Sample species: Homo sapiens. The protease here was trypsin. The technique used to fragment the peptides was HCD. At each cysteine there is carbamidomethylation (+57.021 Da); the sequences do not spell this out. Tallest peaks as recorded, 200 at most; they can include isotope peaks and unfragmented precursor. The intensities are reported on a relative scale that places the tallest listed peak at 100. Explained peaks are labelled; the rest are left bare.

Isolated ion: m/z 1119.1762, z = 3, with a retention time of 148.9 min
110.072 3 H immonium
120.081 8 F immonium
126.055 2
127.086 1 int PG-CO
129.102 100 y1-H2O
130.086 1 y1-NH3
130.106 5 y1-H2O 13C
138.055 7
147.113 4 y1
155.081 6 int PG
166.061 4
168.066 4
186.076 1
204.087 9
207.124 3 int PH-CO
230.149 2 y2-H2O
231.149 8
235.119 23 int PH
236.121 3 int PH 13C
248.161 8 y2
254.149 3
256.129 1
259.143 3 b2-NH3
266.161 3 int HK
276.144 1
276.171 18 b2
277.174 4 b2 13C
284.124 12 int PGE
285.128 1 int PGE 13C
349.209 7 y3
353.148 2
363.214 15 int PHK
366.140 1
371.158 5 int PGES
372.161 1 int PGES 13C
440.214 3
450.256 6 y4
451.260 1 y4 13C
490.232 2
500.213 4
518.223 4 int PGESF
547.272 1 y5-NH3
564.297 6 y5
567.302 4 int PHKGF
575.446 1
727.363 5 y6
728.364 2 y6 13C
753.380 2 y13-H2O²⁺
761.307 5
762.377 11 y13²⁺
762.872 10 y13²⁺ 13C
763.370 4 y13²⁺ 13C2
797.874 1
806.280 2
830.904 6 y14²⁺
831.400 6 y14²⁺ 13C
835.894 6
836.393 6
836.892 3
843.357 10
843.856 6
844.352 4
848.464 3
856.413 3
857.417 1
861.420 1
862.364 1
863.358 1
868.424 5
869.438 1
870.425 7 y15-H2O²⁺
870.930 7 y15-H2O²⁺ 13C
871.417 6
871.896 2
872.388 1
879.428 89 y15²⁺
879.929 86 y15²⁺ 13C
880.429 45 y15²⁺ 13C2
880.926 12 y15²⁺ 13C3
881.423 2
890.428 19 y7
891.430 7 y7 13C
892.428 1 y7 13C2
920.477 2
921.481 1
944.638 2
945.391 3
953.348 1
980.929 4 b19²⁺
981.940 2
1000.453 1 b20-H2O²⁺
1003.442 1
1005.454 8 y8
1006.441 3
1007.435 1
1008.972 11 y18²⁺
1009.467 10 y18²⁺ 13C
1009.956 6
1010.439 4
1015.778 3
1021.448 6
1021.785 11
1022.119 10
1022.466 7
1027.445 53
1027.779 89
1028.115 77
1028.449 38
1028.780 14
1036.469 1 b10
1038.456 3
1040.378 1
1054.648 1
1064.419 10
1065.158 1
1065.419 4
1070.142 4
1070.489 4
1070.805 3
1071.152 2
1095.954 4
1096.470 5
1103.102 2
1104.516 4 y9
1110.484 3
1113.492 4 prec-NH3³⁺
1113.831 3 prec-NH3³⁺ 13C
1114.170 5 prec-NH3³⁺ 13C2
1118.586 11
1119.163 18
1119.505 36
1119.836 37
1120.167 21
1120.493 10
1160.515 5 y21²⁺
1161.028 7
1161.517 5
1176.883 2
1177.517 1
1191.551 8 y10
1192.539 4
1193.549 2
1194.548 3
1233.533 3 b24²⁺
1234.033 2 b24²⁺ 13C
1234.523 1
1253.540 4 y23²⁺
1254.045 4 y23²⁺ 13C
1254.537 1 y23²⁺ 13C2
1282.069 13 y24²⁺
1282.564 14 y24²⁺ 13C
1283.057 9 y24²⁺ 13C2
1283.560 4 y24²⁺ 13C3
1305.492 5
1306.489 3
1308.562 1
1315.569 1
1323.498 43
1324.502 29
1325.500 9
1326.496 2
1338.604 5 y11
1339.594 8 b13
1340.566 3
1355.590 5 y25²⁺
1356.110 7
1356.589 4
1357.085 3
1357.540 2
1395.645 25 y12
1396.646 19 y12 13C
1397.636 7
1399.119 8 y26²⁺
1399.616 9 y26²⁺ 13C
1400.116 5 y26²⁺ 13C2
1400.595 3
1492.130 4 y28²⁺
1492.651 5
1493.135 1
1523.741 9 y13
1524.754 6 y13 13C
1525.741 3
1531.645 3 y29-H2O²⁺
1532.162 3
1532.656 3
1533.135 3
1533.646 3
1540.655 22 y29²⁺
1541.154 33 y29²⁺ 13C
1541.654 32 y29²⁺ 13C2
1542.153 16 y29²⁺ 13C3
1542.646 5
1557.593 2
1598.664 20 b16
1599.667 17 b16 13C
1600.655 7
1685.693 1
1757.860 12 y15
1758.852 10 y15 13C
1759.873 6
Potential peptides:
1. FKPGESFGGETSN(deam)SGDPHKGFSVDYYNTTTK - 0.99
Modified residues: deamidation on N13
Calculated monoisotopic mass: 3354.4953 Da
Mass error: +3.4 ppm
Matched intensity: 54%
Cleavages seen: 23 of 30
From protein: A-kinase anchor protein 3 (AKAP3, O75969)
Organism: Homo sapiens
Neutral mass: 3354.507 Da